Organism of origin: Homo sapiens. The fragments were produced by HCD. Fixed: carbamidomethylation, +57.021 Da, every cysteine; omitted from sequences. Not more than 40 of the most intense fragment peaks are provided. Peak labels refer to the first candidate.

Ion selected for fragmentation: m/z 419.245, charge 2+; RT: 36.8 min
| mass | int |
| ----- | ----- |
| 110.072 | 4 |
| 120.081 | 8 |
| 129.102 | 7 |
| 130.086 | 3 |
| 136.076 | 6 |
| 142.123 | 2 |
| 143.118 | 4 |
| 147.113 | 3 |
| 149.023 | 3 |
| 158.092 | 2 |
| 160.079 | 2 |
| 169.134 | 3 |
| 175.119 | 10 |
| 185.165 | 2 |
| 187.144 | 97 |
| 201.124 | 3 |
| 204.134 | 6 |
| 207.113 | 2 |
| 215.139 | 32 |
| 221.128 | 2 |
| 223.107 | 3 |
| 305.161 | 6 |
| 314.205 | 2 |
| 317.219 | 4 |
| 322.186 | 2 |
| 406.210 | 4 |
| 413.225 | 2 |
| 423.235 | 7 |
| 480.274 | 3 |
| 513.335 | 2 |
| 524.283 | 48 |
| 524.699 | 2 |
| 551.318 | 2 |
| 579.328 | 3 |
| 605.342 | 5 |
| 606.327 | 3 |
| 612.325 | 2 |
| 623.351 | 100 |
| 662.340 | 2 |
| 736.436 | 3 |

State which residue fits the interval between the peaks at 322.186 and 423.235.
The residue matching the gap of 101.049 is threonine (T), residue mass 101.048.

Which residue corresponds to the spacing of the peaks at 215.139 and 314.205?
They sit 99.066 apart, and that matches valine (V) (residue mass 99.068).

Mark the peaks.
y1 +R at 175.119 | y2 +F at 322.186 | y3 +T at 423.235 | y4 +T at 524.283 | y5 +V at 623.351 | y6 +L at 736.436 | b2 +TL at 215.139 | b3 +V at 314.205 | y1-NH3 at 158.092 | y2-NH3 at 305.161 | y3-NH3 at 406.210 | y5-H2O at 605.342 | y5-NH3 at 606.327 | a2 at 187.144 | internal-VT at 201.124 | immonium F at 120.081

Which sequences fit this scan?
TLVTTFR
Probability: 0.99

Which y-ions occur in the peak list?
y1, y2, y3, y4, y5 and y6.

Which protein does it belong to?
WD repeat and FYVE domain-containing protein 2 (WDFY2, Q96P53), residues 190 to 196.

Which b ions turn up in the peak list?
b2 and b3.

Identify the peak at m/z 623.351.
The peak at m/z 623.351 is assigned to y5, which represents the last 5 residues (VTTFR), charge 1+.